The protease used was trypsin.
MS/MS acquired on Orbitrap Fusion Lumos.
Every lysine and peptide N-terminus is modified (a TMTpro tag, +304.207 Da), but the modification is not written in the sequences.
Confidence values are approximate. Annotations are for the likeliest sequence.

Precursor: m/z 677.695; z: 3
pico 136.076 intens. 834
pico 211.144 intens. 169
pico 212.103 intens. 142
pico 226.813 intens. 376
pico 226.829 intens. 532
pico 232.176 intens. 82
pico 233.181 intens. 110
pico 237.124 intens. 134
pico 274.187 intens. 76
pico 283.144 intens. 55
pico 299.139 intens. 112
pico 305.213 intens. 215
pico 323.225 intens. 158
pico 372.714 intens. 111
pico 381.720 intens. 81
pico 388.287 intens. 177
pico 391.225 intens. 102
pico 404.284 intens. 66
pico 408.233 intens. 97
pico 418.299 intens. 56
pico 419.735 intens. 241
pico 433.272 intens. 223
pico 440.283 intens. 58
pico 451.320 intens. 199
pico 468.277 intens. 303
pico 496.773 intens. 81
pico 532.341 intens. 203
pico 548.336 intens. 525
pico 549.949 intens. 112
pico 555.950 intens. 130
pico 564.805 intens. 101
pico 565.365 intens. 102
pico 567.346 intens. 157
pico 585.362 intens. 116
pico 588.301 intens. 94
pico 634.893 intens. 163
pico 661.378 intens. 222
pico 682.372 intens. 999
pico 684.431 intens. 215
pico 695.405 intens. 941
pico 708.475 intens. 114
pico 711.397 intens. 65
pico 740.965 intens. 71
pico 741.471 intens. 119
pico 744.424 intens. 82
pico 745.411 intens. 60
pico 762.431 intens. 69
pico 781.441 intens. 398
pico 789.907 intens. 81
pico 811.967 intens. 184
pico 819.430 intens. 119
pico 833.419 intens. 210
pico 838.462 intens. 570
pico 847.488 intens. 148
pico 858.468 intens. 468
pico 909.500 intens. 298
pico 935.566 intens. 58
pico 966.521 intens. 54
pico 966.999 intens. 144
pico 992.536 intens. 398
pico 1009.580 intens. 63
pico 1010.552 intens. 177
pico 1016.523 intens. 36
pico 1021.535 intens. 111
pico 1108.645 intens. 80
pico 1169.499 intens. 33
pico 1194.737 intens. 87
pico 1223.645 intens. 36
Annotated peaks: [(136.076, "immonium Y"), (305.213, "cleaved tag"), (440.283, "a1+"), (451.320, "y1+"), (468.277, "b1+"), (548.336, "y2+"), (567.346, "b2+"), (588.301, "y7-H2O++"), (682.372, "b3+"), (695.405, "y3+"), (781.441, "b4+"), (838.462, "b5+"), (858.468, "y4+"), (909.500, "b6+"), (992.536, "b7-H2O+"), (1010.552, "b7+"), (1021.535, "y5+")]
Leading candidate: YVDVGATYYFN[-17.0265]K 75%